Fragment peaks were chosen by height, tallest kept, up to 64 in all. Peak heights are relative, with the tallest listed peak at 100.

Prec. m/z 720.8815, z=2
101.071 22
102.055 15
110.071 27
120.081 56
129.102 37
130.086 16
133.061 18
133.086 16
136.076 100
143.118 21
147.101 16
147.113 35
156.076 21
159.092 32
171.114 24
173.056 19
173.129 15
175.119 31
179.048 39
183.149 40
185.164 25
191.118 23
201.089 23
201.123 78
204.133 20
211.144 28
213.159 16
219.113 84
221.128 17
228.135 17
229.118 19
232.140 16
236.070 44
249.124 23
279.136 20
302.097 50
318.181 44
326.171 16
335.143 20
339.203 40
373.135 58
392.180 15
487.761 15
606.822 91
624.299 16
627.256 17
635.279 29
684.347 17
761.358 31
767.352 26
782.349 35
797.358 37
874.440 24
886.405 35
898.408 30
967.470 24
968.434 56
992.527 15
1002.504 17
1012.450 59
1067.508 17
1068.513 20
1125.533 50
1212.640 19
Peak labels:
147.113  y1
624.299  y6
761.358  y7
874.440  y8
1002.504  y9
1212.640  y11
606.822  y11^2+
229.118  b2
326.171  b3
129.102  y1-H2O
130.086  y1-NH3
201.123  a2
339.203  int PLQ
101.071  immonium Q
110.071  immonium H
120.081  immonium F
Leading candidate: DLPLQIHTGFGDK
Certainty: 0.99
Next best: none
Mods: none
Calculated mass: 1439.7409 Da
Error: +5.2 ppm
Share of listed intensity explained: 27%
Order not fixed by the main ion series: D1-L2, T8-D12
Another precursor seems to contribute: FAVLNTGIYEC[+57.0215]R (2+), giving y1 175.119, b2 219.113, b3 318.181, y4 627.256, y6 797.358, y7 898.408, y8 1012.450, y9 1125.533

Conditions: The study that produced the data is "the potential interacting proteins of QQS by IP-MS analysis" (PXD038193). The sample was sourced from Arabidopsis thaliana. Experimental condition: material: anthers; time: flower stage 12-15; genotype: QQS overexpression (35S:QQS-GFP); extract: anti-GFP immunoprecipitation. Digestion: trypsin. Spectra were recorded on LTQ using HCD fragmentation.